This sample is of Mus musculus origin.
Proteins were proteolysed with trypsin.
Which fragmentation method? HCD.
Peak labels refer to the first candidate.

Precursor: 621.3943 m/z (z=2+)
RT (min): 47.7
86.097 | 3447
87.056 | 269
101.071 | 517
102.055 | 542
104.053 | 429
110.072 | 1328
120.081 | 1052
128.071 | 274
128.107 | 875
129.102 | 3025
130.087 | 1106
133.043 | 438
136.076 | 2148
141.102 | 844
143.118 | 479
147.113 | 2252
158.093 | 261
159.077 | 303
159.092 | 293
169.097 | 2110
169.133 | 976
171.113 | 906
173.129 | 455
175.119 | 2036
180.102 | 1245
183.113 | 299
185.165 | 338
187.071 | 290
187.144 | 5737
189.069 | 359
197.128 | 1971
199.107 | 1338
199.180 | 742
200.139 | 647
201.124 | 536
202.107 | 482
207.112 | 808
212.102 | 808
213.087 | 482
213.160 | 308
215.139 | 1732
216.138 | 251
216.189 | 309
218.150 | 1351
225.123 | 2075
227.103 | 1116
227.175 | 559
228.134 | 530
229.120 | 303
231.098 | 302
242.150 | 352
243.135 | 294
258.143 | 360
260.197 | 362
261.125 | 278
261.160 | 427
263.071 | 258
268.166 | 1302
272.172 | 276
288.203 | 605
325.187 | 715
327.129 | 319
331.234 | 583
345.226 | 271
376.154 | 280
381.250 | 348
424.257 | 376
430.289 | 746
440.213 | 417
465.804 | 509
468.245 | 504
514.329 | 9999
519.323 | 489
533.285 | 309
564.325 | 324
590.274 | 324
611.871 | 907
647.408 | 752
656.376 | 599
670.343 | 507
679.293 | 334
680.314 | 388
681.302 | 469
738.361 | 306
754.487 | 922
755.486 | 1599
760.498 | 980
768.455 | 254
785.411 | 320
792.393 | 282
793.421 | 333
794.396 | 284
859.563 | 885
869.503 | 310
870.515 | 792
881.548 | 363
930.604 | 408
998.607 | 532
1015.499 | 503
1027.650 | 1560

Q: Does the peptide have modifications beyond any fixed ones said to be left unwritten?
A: No modification to report.

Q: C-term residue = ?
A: K, that is, lysine.

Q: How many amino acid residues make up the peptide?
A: Length: 12 residues.

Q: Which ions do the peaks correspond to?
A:
147.11: y1
260.20: y2
331.23: y3
647.41: y6
760.50: y7
859.56: y8
430.29: y8++
930.60: y9
465.80: y9++
1027.65: y10
514.33: y10++
215.14: b2
129.10: y1-H2O
130.09: y1-NH3
197.13: b2-H2O
187.14: a2
268.17: internal PAV
381.25: internal LPAV
86.10: immonium L/I

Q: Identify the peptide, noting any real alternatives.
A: TLPAVLKSTALK - 99%